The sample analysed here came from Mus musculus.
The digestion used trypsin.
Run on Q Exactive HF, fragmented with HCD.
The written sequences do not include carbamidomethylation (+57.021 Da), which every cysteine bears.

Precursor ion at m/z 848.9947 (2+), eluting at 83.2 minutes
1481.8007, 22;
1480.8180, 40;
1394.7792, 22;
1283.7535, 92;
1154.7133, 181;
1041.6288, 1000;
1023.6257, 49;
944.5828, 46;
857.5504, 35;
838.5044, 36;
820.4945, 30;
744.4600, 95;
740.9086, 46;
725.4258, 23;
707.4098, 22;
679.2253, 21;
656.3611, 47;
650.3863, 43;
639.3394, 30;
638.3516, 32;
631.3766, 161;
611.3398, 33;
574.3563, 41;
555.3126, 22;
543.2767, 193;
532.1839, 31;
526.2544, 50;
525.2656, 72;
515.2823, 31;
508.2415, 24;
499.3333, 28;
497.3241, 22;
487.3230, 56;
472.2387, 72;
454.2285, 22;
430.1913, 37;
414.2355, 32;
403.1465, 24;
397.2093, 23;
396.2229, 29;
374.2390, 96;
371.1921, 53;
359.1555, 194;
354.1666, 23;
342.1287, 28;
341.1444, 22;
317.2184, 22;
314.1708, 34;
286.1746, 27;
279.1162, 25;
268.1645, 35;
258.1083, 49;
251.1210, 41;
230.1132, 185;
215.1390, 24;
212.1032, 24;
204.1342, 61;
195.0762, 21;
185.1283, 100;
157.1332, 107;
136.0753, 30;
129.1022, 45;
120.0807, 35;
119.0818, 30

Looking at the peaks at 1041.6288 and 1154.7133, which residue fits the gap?
A gap of 113.0845 fits leucine or isoleucine (L/I), residue mass 113.0841.

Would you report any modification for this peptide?
None.

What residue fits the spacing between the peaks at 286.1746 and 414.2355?
The match is glutamine (Q): gap 128.0609, residue mass 128.0586.

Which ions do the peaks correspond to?
204.13,y(2)+
317.22,y(3)+
374.24,y(4)+
487.32,y(5)+
574.36,y(6)+
631.38,y(7)+
744.46,y(8)+
857.55,y(9)+
944.58,y(10)+
1041.63,y(11)+
1154.71,y(12)+
1283.75,y(13)+
185.13,b(2)+
286.17,b(3)+
414.24,b(4)+
543.28,b(5)+
656.36,b(6)+
129.10,y(1)-H2O+
1023.63,y(11)-H2O+
1394.78,y(14)-NH3+
268.16,b(3)-H2O+
396.22,b(4)-H2O+
397.21,b(4)-NH3+
525.27,b(5)-H2O+
526.25,b(5)-NH3+
638.35,b(6)-H2O+
639.34,b(6)-NH3+
157.13,a(2)+
515.28,a(5)+
212.10,TQ-H2O internal
215.14,IT internal
230.11,TQ internal
258.11,QE internal
341.14,TQE-H2O internal
359.16,TQE internal
371.19,QEL internal
472.24,ITQE internal
555.31,PSLLGS internal

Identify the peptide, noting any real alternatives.
1. AITQELPSLLGSIGLGK (99%)

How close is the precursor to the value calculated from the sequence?
With a calculated m/z of 848.9958, the error comes to -1.3 ppm.

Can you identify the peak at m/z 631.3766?
m/z 631.3766, ion y(7)+, the last 7 residues (GSIGLGK), charge 1+.

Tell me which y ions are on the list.
y2, y3, y4, y5, y6, y7, y8, y9, y10, y11, y12 and y13.

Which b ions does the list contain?
b2, b3, b4, b5 and b6.